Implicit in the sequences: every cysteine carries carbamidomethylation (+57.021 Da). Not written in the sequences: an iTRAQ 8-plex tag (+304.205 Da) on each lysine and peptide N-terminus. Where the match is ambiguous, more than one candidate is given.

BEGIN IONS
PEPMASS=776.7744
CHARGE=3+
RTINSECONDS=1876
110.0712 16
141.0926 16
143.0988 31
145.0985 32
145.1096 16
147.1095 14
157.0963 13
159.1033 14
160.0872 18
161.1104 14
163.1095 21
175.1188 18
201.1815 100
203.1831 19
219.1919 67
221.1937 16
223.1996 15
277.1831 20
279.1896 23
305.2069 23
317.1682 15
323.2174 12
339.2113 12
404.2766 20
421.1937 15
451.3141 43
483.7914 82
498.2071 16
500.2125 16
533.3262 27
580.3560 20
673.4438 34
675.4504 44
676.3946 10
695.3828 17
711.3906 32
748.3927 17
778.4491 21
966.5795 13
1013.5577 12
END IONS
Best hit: GKGDVPGSDLVDEK, probability 90%
Mods: only the fixed ones; Molecular formula: C80[13C]21H170N25[15N]3O33; Monoisotopic mass: 2327.3101 Da; Error: -3.7 ppm; Cleavages seen: 6 of 13; Protein's organism: Penaeus vannamei; Termini: one end was not made by the enzyme
Peak assignments: {"y(1)": 451.31, "b(4)++": 483.79, "b(5)++": 533.33, "y(2)": 580.36, "y(3)": 695.38, "b(9)++": 711.39, "b(4)": 966.58}

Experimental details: The sample was sourced from Penaeus vannamei. The sample: material: hepatopancreas; treatment: white spot syndrome virus infection; time: 12 h post infection. Enzymatic digestion was performed using trypsin. What were the spectra measured on? Q Exactive HF.